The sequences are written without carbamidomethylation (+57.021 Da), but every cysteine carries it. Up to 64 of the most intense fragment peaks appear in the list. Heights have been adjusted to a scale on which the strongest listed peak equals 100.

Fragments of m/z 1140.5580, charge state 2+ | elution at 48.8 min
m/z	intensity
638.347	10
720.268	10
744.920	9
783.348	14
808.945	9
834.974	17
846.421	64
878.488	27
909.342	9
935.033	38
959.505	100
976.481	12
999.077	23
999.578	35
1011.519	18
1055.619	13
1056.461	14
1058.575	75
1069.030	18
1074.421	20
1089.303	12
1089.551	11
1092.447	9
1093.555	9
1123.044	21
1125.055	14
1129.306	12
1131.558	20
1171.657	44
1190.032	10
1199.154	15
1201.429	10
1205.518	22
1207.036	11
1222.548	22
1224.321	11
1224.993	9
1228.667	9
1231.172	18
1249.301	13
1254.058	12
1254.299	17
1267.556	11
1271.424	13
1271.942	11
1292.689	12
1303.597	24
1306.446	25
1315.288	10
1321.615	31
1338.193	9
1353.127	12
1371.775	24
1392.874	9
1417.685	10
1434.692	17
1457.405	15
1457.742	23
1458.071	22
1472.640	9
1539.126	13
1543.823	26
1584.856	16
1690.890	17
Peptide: QDMSQFGDSLLVINDEEIVK
Reliability: 0.90
Elemental formula: C98H158N24O36S | Bond coverage: 7 of 19 | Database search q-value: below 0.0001 | Source protein: Uncharacterized protein SAV1226 (SAV1226, Q99UP2)
Peaks accounted for:
| m/z | ion |
|---|---|
| 720.268 | b(6)-NH3 |
| 846.421 | y(7) |
| 909.342 | b(8) |
| 959.505 | y(8) |
| 1058.575 | y(9) |
| 1131.558 | precursor-H2O++ |
| 1171.657 | y(10) |
| 1205.518 | b(11)-NH3 |
| 1222.548 | b(11) |
| 1303.597 | b(12)-H2O |
| 1321.615 | b(12) |
| 1371.775 | y(12) |
| 1434.692 | b(13) |
| 1543.823 | y(14) |
| 1690.890 | y(15) |

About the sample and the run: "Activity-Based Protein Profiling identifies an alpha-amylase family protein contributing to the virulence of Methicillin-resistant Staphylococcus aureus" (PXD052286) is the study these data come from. Origin (species): Staphylococcus aureus. Recorded for this sample: strain: USA300 JE2; material: cells; medium: tryptic soy agar with 100 mM MgCl2; time: 24 h growth; extract: streptavidin enrichment of probe-labelled proteins. Digestion enzyme: trypsin. Peptides were fragmented with CID and the spectra were recorded on LTQ Orbitrap.